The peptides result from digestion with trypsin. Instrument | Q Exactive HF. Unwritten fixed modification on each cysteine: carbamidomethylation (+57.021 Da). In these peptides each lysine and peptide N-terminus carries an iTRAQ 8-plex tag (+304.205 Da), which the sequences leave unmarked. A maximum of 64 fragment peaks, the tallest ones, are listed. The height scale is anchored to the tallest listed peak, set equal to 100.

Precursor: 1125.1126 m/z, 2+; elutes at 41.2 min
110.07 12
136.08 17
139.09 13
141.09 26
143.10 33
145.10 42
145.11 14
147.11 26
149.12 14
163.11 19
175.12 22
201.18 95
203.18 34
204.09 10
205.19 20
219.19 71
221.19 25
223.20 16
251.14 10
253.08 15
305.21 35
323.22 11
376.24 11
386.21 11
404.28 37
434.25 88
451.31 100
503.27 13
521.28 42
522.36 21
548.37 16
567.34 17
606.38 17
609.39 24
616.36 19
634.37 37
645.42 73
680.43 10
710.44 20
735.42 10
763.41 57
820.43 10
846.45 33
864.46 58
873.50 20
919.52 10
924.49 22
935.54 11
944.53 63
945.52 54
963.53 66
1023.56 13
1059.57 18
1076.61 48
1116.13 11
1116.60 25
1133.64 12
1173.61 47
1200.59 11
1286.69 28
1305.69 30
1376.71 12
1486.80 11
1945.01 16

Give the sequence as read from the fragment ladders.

The precursor sits at m/z 1125.1126 with charge 2+, so the neutral mass is 2248.211 Da.

The y ladder begins at 19.018 (water plus a proton) and is read from the C-terminus:
y1 451.31: +432.29 = K(+304.21)
y2 522.36: +71.05 = A
y3 609.39: +87.03 = S
y4 710.44: +101.05 = T
y5 873.50: +163.06 = Y
y6 944.53: +71.03 = A
y7 1059.57: +115.04 = a gap consistent with D
y8 1116.60: +57.03 = G
y9 1173.61: +57.01 = G
y10 1286.69: +113.08 = L/I
y12 1486.80: +200.11 = possibly L/I + S, or T + V
From the last y ion to the intact peptide (MH+): 762.42 = a gap, not read here

The b series is read from the N-terminus and starts from a proton (1.007):
b1 434.25: +433.24 = E with the terminal +304.21
b2 521.28: +87.03 = S
b3 634.37: +113.09 = L/I
b4 763.41: +129.04 = E
b5 864.46: +101.05 = T
b6 963.53: +99.07 = V
b7 1076.61: +113.08 = L/I
b8 1133.64: +57.03 = G
b10 1305.69: +172.05 = possibly D + G
b11 1376.71: +71.02 = A

Putting the steps together: ESLETVLGG<115.04>AYTSAK. This is not a full sequence. L = Leu or Ile.

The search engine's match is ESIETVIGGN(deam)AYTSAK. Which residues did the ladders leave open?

N(deam) weighs 115.027, for the gap of 115.04.
Its calculated mass is 2248.205 Da, and the precursor gives 2248.211.

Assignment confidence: 99%
Fragment matches: 451.31 y(1)+, 434.25 b(1)+, 963.53 b(6)+, 944.53 y(6)+, 864.46 b(5)+, 763.41 b(4)+, 945.52 b(6)-H2O+, 1076.61 b(7)+, 1173.61 y(9)+, 521.28 b(2)+, 634.37 b(3)+, 846.45 b(5)-H2O+, 1305.69 b(10)+, 1286.69 y(10)+, 1116.60 y(8)+, 609.39 y(3)+, 522.36 y(2)+, 710.44 y(4)+, 873.50 y(5)+, 616.36 b(3)-H2O+, 1059.57 y(7)+, 136.08 imm(Y), 606.38 a(3)+, 503.27 b(2)-H2O+, 1133.64 b(8)+, 1376.71 b(11)+, 1486.80 y(12)+, 935.54 a(6)+, 735.42 a(4)+